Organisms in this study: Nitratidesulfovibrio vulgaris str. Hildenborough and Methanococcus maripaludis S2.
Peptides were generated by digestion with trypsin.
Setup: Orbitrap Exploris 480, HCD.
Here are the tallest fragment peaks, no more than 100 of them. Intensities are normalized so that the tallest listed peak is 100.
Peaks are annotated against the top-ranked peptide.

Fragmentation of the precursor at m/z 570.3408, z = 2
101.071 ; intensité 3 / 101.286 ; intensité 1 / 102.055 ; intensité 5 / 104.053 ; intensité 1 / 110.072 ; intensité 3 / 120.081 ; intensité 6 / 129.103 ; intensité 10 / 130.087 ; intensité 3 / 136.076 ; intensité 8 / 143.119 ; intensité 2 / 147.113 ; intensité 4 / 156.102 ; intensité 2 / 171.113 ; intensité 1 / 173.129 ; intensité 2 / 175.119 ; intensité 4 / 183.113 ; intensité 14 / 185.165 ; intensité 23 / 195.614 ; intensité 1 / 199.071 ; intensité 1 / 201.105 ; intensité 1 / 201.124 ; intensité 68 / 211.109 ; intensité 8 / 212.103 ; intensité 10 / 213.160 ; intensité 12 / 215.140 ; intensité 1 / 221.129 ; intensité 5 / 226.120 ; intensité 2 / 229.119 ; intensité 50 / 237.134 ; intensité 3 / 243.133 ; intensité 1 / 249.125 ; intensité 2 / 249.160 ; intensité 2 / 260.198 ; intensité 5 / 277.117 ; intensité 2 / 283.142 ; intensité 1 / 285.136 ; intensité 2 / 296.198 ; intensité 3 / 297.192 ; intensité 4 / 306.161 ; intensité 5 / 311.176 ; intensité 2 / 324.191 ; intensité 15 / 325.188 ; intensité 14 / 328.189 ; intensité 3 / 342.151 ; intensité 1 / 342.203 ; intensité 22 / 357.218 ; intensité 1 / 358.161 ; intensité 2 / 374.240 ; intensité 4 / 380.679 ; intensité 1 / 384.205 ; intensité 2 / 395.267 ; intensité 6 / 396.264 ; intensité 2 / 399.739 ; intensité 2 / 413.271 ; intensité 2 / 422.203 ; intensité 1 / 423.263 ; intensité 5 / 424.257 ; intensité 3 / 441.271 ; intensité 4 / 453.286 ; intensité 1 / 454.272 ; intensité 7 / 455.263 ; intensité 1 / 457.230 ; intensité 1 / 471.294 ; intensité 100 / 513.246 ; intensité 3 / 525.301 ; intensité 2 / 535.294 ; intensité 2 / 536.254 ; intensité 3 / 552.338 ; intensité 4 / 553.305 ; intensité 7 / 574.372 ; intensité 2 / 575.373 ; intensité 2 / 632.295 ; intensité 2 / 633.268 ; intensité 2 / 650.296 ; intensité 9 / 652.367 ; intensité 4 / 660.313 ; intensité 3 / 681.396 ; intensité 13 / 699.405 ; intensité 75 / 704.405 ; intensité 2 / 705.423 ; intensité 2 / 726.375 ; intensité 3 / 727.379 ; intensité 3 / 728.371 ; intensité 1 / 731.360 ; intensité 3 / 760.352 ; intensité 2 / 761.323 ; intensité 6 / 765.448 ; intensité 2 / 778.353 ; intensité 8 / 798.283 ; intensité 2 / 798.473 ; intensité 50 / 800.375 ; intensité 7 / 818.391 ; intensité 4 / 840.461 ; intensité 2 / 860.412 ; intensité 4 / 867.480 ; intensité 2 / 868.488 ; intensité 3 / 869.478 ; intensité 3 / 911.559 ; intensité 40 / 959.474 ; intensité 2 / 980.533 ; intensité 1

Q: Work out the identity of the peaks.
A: y1 +K at 147.113, y2 +I at 260.198, y3 +N at 374.240, y4 +P at 471.294, y6 +EV at 699.405, y7 +V at 798.473, y7(2+) at 399.739, y8 +L at 911.559, b2 +EV at 229.119, b3 +L at 342.203, b4 +V at 441.271, y1-H2O at 129.103, y1-NH3 at 130.087, y3-NH3 at 357.218, y4-H2O at 453.286, y4-NH3 at 454.272, y6-H2O at 681.396, b2-H2O at 211.109, b3-H2O at 324.191, b4-H2O at 423.263, a1 at 102.055, a2 at 201.124, VL-CO internal at 185.165, PN internal at 212.103, VL internal at 213.160, PNI internal at 325.188, VEV internal at 328.189, VPNI internal at 424.257

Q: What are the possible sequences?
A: EVLVEVPNIK (0.99)

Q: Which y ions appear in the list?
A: y1, y2, y3, y4, y6, y7 and y8.

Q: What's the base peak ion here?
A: The signal at m/z 471.294 is annotated y4: the last 4 residues (PNIK), charge 1+.

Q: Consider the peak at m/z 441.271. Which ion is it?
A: The ion at m/z 441.271 is b4, corresponding to the first 4 residues (EVLV), charge 1+.